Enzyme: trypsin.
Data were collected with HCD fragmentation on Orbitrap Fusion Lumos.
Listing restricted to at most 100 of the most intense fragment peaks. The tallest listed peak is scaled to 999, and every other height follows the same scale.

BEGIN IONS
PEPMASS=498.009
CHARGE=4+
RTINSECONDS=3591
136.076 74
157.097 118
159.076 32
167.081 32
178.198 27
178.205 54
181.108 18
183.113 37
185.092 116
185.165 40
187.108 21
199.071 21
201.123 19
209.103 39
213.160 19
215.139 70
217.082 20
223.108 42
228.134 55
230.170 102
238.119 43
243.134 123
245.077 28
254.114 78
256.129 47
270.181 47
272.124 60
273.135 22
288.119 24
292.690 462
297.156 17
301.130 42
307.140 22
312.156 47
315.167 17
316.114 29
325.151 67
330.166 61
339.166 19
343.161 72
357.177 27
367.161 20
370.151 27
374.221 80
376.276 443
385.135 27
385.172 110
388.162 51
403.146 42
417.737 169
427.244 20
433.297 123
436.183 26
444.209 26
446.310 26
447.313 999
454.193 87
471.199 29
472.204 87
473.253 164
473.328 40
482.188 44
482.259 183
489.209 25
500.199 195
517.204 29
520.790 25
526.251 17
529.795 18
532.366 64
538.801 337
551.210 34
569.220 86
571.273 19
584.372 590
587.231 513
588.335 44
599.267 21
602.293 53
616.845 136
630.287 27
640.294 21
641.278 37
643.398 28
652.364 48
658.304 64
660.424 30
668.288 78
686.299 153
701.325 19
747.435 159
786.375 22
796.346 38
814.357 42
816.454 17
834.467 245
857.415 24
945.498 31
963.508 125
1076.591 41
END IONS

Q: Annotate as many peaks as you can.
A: {"136.076": "immonium Y", "157.097": "a(2)+", "159.076": "int SA", "167.081": "b(2)-H2O+", "181.108": "int HA-CO", "185.092": "b(2)+", "185.165": "int VL-CO", "199.071": "int ES-H2O", "209.103": "int HA", "213.160": "int VL", "215.139": "int LE-CO", "217.082": "int ES", "228.134": "int VAG", "230.170": "cleaved tag", "238.119": "int PSA-H2O", "243.134": "int LE", "245.077": "int ED", "254.114": "b(3)-H2O+", "256.129": "int PSA", "270.181": "int GVL", "272.124": "b(3)+", "273.135": "int YH-CO", "288.119": "int SAE", "292.690": "y(3)++", "301.130": "int YH", "312.156": "int LES-H2O", "315.167": "a(4)+", "316.114": "int AED", "325.151": "b(4)-H2O+", "330.166": "int LES", "343.161": "b(4)+", "370.151": "int SYH-H2O", "374.221": "y(4)++", "376.276": "y(1)+", "385.172": "int PSAE", "388.162": "int SYH", "403.146": "int SAED", "417.737": "y(5)++", "444.209": "a(5)+", "447.313": "y(2)+", "454.193": "b(5)-H2O+", "472.204": "b(5)+", "473.253": "y(6)-H2O++", "482.259": "y(6)++", "500.199": "int PSAED", "517.204": "int ESYH", "529.795": "y(7)-H2O++", "538.801": "y(7)++", "569.220": "b(6)-H2O+", "584.372": "y(3)+", "587.231": "b(6)+", "588.335": "y(8)++", "599.267": "int PSAEDV", "616.845": "y(9)++", "652.364": "y(10)++", "658.304": "a(7)+", "668.288": "b(7)-H2O+", "686.299": "b(7)+", "747.435": "y(4)+", "796.346": "b(9)-H2O+", "814.357": "b(9)+", "816.454": "y(5)-H2O+", "834.467": "y(5)+", "945.498": "y(6)-H2O+", "963.508": "y(6)+", "1076.591": "y(7)+"}

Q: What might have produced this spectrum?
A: SPSAEDVAGVLESYHAK[TMT6plex] (99%)